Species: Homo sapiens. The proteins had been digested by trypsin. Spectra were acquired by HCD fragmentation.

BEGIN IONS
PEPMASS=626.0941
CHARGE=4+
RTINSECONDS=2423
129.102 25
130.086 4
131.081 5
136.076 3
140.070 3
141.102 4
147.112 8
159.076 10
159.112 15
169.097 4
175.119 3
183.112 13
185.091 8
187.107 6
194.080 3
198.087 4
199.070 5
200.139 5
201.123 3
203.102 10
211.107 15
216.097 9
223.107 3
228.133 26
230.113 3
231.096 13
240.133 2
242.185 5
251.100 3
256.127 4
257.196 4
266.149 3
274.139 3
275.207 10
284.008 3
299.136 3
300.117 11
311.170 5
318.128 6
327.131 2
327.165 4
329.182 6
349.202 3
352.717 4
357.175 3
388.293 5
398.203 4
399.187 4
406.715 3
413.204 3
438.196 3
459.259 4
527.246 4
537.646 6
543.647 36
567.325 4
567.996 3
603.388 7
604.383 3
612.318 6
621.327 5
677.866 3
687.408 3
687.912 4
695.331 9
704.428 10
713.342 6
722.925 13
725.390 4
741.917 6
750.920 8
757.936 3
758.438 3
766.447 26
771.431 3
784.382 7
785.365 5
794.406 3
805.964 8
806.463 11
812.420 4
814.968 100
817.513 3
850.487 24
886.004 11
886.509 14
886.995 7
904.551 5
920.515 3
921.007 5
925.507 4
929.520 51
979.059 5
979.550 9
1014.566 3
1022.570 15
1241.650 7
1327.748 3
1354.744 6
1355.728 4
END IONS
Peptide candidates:
  LNTESVSAAPSAARELSLTSQLKK (confident)
Calculated monoisotopic mass: 2500.3497 Da
Order not shown by the fragments: L1-N2, A13-L16, T19-Q21
What each peak is:
ion	m/z
y_1	147.112
y_2	275.207
y_3	388.293
y_6	704.428
y_6²⁺	352.717
y_7	817.513
y_8	904.551
y_12²⁺	687.408
y_13²⁺	722.925
y_14²⁺	766.447
y_15²⁺	814.968
y_15³⁺	543.647
y_16²⁺	850.487
y_16³⁺	567.325
y_17²⁺	886.004
y_18²⁺	929.520
y_19²⁺	979.059
y_20²⁺	1022.570
b_2	228.133
b_3	329.182
y_1-H2O	129.102
y_1-NH3	130.086
y_2-H2O	257.196
y_14-NH3²⁺	757.936
y_15-H2O²⁺	805.964
y_18-H2O²⁺	920.515
y_18-NH3²⁺	921.007
b_2-NH3	211.107
b_3-H2O	311.170
b_5-H2O	527.246
b_7-H2O	713.342
b_8-H2O	784.382
b_8-NH3	785.365
a_2	200.139
internal SA-CO	131.081
internal AP-CO	141.102
internal SA	159.076
internal SV-CO	159.112
internal AP	169.097
internal LS-H2O	183.112
internal PS	185.091
internal SV	187.107
internal NT-H2O	198.087
internal LS	201.123
internal TE-CO	203.102
internal NT	216.097
internal SAA	230.113
internal TE	231.096
internal AAP	240.133
internal LK	242.185
internal APS	256.127
internal SVS	274.139
internal TES-H2O	300.117
internal TES	318.128
internal SAAP	327.165
y_12²⁺ 13C	687.912
y_14-NH3²⁺ 13C	758.438
y_15-H2O²⁺ 13C	806.463
y_17²⁺ 13C	886.509